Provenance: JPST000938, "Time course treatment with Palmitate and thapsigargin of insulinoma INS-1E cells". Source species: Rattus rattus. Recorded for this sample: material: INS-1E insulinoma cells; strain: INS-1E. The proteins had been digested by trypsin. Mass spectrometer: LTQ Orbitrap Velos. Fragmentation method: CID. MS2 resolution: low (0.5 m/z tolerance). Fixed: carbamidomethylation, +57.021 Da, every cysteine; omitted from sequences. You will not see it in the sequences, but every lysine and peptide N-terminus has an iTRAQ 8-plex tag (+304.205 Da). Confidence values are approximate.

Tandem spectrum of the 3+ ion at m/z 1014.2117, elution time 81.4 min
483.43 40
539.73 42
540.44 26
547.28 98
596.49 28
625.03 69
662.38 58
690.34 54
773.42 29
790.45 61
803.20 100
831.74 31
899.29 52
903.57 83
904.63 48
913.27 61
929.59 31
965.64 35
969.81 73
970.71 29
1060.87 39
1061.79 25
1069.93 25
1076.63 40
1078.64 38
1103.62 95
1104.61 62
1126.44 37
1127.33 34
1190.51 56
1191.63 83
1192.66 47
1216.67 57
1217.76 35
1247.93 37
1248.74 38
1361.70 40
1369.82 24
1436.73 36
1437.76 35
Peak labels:
y5: 547.28
y6 +D: 662.38
y7 +Q: 790.45
y8 +L: 903.57
y10 +SL: 1103.62
y11 +L: 1216.67
y13 +GY: 1436.73
b5: 965.64
b5++: 483.43
b6 +L: 1078.64
b7 +I: 1191.63
b7++: 596.49
b8 +G: 1248.74
b8++: 625.03
b11++ +IQD: 803.20
b12++ +G: 831.74
b13++ +Y: 913.27
b14++ +L: 969.81
b16++ +SL: 1069.93
b17++ +L: 1126.44
b18++ +Q: 1190.51
b19++ +D: 1247.93
y7-NH3: 773.42
b3 or y12++: 690.34
y8 M+1: 904.63
y10 M+1: 1104.61
b7 M+1: 1192.66
y11 M+1: 1217.76
y13 M+1: 1437.76
Top candidate: RNDFQLIGIQDGYLSLLQDSGEVR [strong]
PTMs: only the fixed ones
Elemental formula: C126[13C]7H214N37[15N]O43
Monoisotopic mass: 3039.5932 Da
Error: +6.6 ppm
Matched intensity: 80%
Precursor neutral mass: 3039.613 Da